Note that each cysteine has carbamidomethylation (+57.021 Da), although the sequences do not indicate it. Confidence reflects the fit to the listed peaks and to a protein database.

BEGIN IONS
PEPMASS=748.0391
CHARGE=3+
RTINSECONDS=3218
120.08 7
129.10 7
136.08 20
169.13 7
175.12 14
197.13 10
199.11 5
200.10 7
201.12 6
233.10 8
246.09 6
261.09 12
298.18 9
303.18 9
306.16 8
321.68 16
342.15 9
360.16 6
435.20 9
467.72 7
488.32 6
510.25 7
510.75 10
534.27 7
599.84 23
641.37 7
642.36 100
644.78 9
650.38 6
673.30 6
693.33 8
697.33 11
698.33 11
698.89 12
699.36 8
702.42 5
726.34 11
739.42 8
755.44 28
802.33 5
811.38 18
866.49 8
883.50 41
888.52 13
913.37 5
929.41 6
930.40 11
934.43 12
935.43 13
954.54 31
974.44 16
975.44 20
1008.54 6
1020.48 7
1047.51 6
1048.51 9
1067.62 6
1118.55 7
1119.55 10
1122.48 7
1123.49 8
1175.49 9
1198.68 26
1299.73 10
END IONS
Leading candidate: EMVANQEQMNLAQLPLEQR
Est. probability: 99%
Also possible: none close
Chemical formula: C93H156N28O32S2; Calculated monoisotopic mass: 2241.0882 Da; Error: +3.2 ppm; Bonds covered: 11 of 18; Residues the ladder does not order: E1-M2, A4-Q6, E7-Q8, M9-N10, P15-E17
Marked peaks: y1 at 175.12 | internal-AQ at 200.10 | a2 at 233.10 | internal-MN at 246.09 | b2 at 261.09 | y2 at 303.18 | y5 2+ at 321.68 | b3-H2O at 342.15 | b3 at 360.16 | y5 at 642.36 | b6 at 673.30 | y6 at 755.44 | y7 at 883.50 | b8-NH3 at 913.37 | b8 at 930.40 | y8 at 954.54 | y9 at 1067.62
Likely interfering peptide: VPDDHAIADLAM[+15.9949]YNYVEMR/3 at m/z 747.00, with b2 at 197.13 | y2 at 306.16 | y3 at 435.20 | y4 at 534.27 | y5 at 697.33 | y6 at 811.38 | b9 at 934.43 | y7 at 974.44 | b10 at 1047.51 | b11 at 1118.55

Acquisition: Organism of origin: Scophthalmus maximus. The sample: material: liver lipid droplets; time: 48 hours post-injection; treatment: PBS injection (control). The protease here was trypsin. Peptides were fragmented with HCD and the spectra were recorded on Q Exactive HF.